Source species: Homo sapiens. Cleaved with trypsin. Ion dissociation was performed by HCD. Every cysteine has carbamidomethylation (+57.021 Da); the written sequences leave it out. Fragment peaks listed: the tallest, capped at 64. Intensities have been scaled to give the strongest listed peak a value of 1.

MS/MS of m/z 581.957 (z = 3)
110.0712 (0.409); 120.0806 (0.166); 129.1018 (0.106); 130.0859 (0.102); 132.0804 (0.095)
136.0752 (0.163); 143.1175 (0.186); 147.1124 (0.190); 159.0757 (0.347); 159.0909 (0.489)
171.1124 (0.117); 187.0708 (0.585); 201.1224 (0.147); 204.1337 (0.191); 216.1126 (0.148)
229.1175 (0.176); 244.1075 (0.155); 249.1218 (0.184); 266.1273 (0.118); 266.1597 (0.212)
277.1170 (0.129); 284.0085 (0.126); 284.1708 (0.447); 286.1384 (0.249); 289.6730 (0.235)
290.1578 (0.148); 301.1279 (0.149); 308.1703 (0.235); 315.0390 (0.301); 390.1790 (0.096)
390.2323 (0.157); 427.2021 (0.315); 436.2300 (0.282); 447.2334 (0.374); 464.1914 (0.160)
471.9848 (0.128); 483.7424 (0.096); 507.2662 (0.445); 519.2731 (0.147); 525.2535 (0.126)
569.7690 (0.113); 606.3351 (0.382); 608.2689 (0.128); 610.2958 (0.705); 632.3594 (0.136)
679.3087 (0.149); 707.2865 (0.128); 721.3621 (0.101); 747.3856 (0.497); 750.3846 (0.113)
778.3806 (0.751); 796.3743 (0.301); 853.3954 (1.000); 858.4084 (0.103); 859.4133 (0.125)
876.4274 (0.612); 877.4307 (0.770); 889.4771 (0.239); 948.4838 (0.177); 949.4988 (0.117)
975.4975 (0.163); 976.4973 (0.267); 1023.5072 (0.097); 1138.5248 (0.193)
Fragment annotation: 147.11 y1+ +K; 284.17 y2+ +H; 447.23 y3+ +Y; 610.30 y4+ +Y; 796.37 y5+ +W; 853.40 y6+ +G; 427.20 y6++; 483.74 y7++ +L; 1023.51 y8+ +G; 1138.52 y9+ +N[Deamidated]; 569.77 y9++; 525.25 y13+++; 171.11 b2+ +GL; 308.17 b3+ +H; 436.23 b4+ +Q; 507.27 b5+ +A; 606.34 b6+ +V; 721.36 b7+ +N[Deamidated]; 778.38 b8+ +G; 948.48 b10+ +LG; 129.10 y1-H2O+; 130.09 y1-NH3+; 266.16 y2-H2O+; 390.18 y5-NH3++; 290.16 b3-H2O+; 143.12 a2+; 750.38 a8+; 216.11 int GW-CO; 244.11 int GW; 286.14 int AVN[Deamidated]; 301.13 int YH; 464.19 int YYH; 110.07 Imm-H; 136.08 Imm-Y; 159.09 Imm-W
Candidate: GLHQAVN[Deamidated]GLGWYYHK
Estimated confidence: very strong, 99%
Also possible: none
Theoretical neutral mass: 1742.8529 Da | Intensity explained: 58% | Bonds covered: 13 of 14 | Protein match: Protein sel-1 homolog 3 (SEL1L3, Q68CR1) | Position in protein: 761-775 | Taxon: Homo sapiens | Residues whose order the peaks leave open: G1-L2